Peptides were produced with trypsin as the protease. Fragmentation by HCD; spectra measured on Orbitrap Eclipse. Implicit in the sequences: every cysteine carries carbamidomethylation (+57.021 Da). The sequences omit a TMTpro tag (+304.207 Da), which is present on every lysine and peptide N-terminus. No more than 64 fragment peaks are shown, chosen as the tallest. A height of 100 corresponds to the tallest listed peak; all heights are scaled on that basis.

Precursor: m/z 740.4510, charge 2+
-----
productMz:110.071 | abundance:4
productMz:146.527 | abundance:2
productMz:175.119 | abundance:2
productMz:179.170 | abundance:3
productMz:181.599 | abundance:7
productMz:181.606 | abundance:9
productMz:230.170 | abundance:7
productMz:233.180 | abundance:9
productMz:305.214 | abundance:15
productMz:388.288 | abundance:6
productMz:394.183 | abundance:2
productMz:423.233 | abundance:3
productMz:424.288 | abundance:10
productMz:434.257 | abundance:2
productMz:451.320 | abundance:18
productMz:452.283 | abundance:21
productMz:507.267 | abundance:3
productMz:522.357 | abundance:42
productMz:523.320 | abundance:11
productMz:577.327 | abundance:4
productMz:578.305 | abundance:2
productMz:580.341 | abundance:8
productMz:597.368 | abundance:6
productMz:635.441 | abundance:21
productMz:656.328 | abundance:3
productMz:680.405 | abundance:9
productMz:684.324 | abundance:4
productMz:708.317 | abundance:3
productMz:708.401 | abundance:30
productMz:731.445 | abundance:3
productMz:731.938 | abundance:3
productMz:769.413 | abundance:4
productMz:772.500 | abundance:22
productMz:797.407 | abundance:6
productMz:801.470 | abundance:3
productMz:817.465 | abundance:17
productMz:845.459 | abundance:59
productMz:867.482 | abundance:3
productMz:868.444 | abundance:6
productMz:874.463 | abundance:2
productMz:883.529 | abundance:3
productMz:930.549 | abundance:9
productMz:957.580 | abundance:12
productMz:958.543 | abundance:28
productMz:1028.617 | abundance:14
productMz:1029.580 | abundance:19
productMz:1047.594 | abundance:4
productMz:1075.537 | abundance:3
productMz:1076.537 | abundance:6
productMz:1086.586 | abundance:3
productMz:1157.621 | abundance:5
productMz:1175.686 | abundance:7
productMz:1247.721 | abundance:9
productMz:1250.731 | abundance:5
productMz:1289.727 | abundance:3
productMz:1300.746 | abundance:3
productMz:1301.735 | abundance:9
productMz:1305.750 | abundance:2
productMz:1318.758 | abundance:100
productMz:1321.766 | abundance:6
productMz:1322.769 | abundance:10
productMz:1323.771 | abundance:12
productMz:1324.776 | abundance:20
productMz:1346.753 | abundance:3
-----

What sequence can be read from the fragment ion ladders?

For precursor m/z 740.4510 and charge 2+: neutral mass 1478.887 Da.

y-ion ladder, read starting at the C-terminus, from H2O plus a proton (19.018):
y1 451.320: +432.302 = K(+304.21)
y2 522.357: +71.037 = A
y3 635.441: +113.084 = L/I
y4 772.500: +137.059 = H
y6 957.580: +185.080 = maybe A + N, or G + Q; order not shown
y7 1028.617: +71.037 = A
Subtracting the last y ion from MH+: 451.28 = F with the terminal +304.21

b series (read from the N-terminus; start 1.007, a proton):
b1 452.283: +451.276 = F with the terminal +304.21
b2 523.320: +71.037 = A
b3 580.341: +57.021 = G
b4 708.401: +128.060 = Q
b5 845.459: +137.058 = H
b6 958.543: +113.084 = L/I
b7 1029.580: +71.037 = A
The whole peptide (MH+ - H2O) lies 432.30 above the last b ion, matching K(+304.21)

Matched peptide: FAGQHIAK. Calculated mass: 1478.885 Da. Caveat: nothing in these steps tells L from I.

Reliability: 0.99
Interpreted peaks: 110.071 imm. H, 305.214 whole tag, 394.183 int. AGQH, 423.233 b5++, 424.288 a1, 451.320 y1, 452.283 b1, 522.357 y2, 523.320 b2, 580.341 b3, 635.441 y3, 680.405 a4, 708.401 b4, 731.445 precursor-H2O++, 731.938 precursor-NH3++, 772.500 y4, 817.465 a5, 845.459 b5, 883.529 y5-NH3, 930.549 a6, 957.580 y6, 958.543 b6, 1028.617 y7, 1029.580 b7